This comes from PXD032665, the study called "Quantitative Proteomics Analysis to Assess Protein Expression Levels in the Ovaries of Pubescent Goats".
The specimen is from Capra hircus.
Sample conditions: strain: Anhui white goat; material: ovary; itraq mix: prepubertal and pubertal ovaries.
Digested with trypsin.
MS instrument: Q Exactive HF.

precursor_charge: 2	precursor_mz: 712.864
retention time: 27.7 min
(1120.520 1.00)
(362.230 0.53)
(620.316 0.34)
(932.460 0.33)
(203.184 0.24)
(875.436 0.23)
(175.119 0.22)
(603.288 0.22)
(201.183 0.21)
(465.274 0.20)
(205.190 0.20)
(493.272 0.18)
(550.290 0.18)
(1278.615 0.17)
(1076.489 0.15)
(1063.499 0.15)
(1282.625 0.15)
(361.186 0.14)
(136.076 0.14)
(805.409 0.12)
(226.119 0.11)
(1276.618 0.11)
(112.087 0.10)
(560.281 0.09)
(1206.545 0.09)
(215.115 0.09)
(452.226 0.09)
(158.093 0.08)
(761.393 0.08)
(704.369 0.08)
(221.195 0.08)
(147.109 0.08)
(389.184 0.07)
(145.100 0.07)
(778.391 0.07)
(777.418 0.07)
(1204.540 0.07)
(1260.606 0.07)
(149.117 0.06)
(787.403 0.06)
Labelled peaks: 112.087 imm(R-NH3); 136.076 imm(Y); 158.093 y1-NH3; 175.119 y1; 215.115 y2-NH3; 226.119 int(PAG); 361.186 y7²⁺; 362.230 b1; 389.184 int(PAGY); 452.226 y4; 465.274 a2; 493.272 b2; 550.290 b3; 603.288 y6-NH3; 620.316 y6; 704.369 b5; 777.418 a6; 778.391 y8; 787.403 b6-H2O; 805.409 b6; 875.436 y9; 932.460 y10; 1063.499 y11
Peptide: [iTRAQ8plex]-GMGPGTPAGYGR (0.99)
Mods: an iTRAQ 8-plex tag on the N-terminus; Calculated mass: 1423.7185 Da; Explained intensity: 56%; Cleavages seen: 8 of 11; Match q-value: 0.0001; Observed mass: 1423.713 Da; Stretches of unproven order: P7-A8, G9-G11